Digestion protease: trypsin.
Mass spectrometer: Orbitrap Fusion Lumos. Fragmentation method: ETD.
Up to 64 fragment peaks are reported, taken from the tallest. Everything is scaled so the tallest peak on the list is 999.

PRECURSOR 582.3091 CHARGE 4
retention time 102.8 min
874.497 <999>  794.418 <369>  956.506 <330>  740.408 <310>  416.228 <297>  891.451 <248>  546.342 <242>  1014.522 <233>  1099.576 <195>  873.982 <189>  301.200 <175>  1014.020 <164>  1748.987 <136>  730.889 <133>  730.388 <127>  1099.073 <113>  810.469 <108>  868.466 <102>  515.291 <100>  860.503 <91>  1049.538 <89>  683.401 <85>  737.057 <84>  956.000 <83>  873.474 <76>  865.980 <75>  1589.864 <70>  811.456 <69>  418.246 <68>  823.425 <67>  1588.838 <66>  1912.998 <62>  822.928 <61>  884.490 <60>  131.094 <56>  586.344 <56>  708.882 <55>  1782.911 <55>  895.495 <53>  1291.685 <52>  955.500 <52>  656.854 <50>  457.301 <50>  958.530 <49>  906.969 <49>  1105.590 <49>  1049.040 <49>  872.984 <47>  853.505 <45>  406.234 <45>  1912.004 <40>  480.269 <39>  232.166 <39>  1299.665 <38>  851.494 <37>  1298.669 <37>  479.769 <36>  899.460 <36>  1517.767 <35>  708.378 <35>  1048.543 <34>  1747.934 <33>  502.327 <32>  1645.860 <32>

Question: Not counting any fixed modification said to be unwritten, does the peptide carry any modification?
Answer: No modifications to list.

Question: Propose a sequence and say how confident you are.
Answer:
#1 TLWKHQFAWPFQQPVDAVK, probability 99%

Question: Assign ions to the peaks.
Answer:
ion	m/z
y8	884.490
z1	131.094
z3	301.200
z4	416.228
z5	515.291
z7	740.408
z8	868.466
z11	1298.669
z14^2	822.928
z15^2	891.451
z16^2	955.500
z17^2	1048.543
z18^3	737.057
c2	232.166
c3	418.246
c4	546.342
c5	683.401
c6	811.456
c6^2	406.234
c7	958.530
c7^2	479.769
c10^2	656.854
c11^2	730.388
c12^2	794.418
c14^2	906.969
c15	1912.004
c15^2	956.506
c16^2	1014.020
c17^2	1049.538
c18^2	1099.073
z15+H	1782.911
c7^2+i	480.269
c11^2+i	730.889
z14^2+i	823.425
z16^2+i	956.000
c16^2+i	1014.522
z17^2+i	1049.040
c18^2+i	1099.576
z11+i	1299.665
c15+i	1912.998

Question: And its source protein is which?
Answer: Bromodomain-containing protein 4 (BRD4, O60885), residues 73 to 91.

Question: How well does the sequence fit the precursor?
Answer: We calculate m/z 582.3087, so the error is +0.6 ppm.